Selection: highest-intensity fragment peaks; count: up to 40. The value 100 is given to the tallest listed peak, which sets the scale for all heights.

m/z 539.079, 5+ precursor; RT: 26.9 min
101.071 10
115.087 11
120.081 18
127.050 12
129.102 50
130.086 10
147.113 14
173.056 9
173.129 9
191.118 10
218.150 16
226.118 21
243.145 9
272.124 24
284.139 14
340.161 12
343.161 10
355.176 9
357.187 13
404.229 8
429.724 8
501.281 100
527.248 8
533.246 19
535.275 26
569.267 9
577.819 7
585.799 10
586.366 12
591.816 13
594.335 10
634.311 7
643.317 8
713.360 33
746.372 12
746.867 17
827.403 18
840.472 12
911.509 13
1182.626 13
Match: GDVAFVKHQTVPQNTGGKNPDPWAK (0.99)
Modifications: none; Chemical formula: C120H183N35O36; Backbone bonds with an ion: 12 of 24; Organism: Homo sapiens; Precursor neutral mass: 2690.359 Da; Residues whose order the peaks leave open: G1-D2, F5-V11, P12-N14, G16-K18, P20-D21
Peak assignments: {"147.113": "y1", "218.150": "y2", "404.229": "y3", "501.281": "y4", "713.360": "y6", "357.187": "y6²⁺", "827.403": "y7", "535.275": "y10²⁺", "585.799": "y11²⁺", "173.056": "b2", "272.124": "b3", "343.161": "b4", "1182.626": "b11", "591.816": "b11²⁺", "129.102": "y1-H2O", "130.086": "y1-NH3", "634.311": "y12-NH3²⁺", "746.372": "y14-H2O²⁺", "746.867": "y14-NH3²⁺", "226.118": "int PQ", "243.145": "int KN", "284.139": "int PW", "340.161": "int PQN", "355.176": "int PWA", "101.071": "immonium Q", "120.081": "immonium F"}

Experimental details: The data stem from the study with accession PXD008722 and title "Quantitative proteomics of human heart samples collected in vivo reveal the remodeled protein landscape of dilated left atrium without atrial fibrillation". The sample derives from Homo sapiens. Conditions of this sample: material: right atrium biopsy; clinical group: mitral valve regurgitation; fraction: 6. Proteins were proteolysed with trypsin. Fragmentation was carried out by HCD, with Q Exactive as the instrument.